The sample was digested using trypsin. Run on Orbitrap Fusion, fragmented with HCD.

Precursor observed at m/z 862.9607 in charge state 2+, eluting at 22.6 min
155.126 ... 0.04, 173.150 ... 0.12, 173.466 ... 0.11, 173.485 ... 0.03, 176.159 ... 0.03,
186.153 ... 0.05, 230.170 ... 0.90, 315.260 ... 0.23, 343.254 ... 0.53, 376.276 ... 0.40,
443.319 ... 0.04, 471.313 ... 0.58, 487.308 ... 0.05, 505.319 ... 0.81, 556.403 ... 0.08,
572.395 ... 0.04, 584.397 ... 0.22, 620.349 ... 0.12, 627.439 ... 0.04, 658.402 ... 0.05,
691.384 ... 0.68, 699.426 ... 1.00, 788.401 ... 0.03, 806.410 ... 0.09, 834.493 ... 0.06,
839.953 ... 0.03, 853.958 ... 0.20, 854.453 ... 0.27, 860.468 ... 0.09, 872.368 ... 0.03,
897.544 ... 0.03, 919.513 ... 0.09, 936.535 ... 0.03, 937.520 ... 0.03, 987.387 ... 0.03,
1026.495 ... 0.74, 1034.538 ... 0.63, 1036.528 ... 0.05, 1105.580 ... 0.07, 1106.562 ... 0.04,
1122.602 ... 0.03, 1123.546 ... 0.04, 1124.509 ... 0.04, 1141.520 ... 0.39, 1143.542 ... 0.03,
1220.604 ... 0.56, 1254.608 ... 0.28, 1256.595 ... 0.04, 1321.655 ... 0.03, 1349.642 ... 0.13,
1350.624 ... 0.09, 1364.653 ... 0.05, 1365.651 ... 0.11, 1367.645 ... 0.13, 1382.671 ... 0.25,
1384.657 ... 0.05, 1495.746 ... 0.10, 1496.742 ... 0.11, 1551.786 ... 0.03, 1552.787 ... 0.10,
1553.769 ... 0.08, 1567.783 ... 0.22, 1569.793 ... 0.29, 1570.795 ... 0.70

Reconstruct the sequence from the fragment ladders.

Neutral mass 1723.907 Da (precursor m/z 862.9607, 2+).

We read the y series from the C-terminus, starting from water plus a proton (19.018):
y1 376.276: +357.258 = K(+229.16)
y2 505.319: +129.043 = E
y3 620.349: +115.030 = D
y4 691.384: +71.035 = A
y5 806.410: +115.026 = D
y7 1026.495: +220.085 = perhaps G + Y (order unknown)
y8 1141.520: +115.025 = D
y9 1254.608: +113.088 = L/I
y10 1382.671: +128.063 = Q
From the last y ion to the intact peptide (MH+): 342.24 = L/I with the terminal +229.16

b series, read from the N-terminus, beginning at a proton (1.007):
b1 343.254: +342.247 = L/I with the terminal +229.16
b2 471.313: +128.059 = Q
b3 584.397: +113.084 = L/I
b4 699.426: +115.029 = D
b6 919.513: +220.087 = perhaps G + Y (order unknown)
b7 1034.538: +115.025 = D
b8 1105.580: +71.042 = A
b9 1220.604: +115.024 = D
b10 1349.642: +129.038 = E
The last b ion falls 357.26 short of MH+ minus water, which corresponds to K(+229.16)

Putting the steps together: (tmt)-LQLD[220.087]DADEK(tmt). This is not a full sequence. I and L are not distinguished.

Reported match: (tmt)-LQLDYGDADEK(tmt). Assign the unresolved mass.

Gap 220.087 -> YG (220.085)
The peptide's calculated mass is 1723.903 Da.

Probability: 99%
Fragment matches:
230.170: whole tag
315.260: a(1)
343.254: b(1)
376.276: y(1)
443.319: a(2)
471.313: b(2)
487.308: y(2)-H2O
505.319: y(2)
556.403: a(3)
584.397: b(3)
620.349: y(3)
691.384: y(4)
699.426: b(4)
788.401: y(5)-H2O
806.410: y(5)
853.958: prec-H2O^2+
854.453: prec-NH3^2+
919.513: b(6)
1026.495: y(7)
1034.538: b(7)
1105.580: b(8)
1141.520: y(8)
1220.604: b(9)
1254.608: y(9)
1321.655: a(10)
1349.642: b(10)
1364.653: y(10)-H2O
1365.651: y(10)-NH3
1382.671: y(10)